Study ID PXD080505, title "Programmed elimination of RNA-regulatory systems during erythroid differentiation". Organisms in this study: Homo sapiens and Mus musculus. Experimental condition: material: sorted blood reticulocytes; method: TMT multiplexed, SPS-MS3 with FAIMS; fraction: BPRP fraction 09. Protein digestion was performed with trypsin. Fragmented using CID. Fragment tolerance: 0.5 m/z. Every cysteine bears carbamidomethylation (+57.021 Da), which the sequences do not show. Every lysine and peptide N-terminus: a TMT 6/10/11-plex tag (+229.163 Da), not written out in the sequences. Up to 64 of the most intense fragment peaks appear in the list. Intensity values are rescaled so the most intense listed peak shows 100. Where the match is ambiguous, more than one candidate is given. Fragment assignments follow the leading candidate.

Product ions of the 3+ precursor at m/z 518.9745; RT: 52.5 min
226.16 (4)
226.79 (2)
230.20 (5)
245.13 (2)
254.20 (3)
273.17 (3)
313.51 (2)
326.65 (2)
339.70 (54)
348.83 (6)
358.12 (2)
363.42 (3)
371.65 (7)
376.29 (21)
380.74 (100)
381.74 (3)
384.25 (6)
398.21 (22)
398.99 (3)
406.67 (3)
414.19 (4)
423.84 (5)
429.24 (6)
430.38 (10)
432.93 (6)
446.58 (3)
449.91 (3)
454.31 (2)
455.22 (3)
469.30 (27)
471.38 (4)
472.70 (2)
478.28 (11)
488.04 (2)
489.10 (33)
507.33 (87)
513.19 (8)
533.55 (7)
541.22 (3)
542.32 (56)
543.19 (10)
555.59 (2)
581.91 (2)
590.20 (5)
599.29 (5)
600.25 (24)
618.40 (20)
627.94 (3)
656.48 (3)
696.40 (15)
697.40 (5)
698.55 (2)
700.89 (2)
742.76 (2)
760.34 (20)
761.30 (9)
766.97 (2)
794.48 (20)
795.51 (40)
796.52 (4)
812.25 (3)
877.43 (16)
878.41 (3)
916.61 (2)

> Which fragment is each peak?
273.17 -> a1, 339.70 -> b6-H2O^2, 348.83 -> b6^2, 358.12 -> b2, 376.29 -> y1, 380.74 -> y4^2, 398.21 -> b7^2, 429.24 -> b3, 430.38 -> y5^2, 469.30 -> b8-H2O^2, 478.28 -> b8^2, 507.33 -> y7^2, 542.32 -> b4, 543.19 -> b4 M+1, 599.29 -> y9^2, 600.25 -> y3, 627.94 -> y10^2, 696.40 -> b6, 697.40 -> b6 M+1, 760.34 -> y4, 761.30 -> y4 M+1, 795.51 -> b7, 796.52 -> b7 M+1

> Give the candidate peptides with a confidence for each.
1) AGALPGVCE(-h2o)IK (0.90)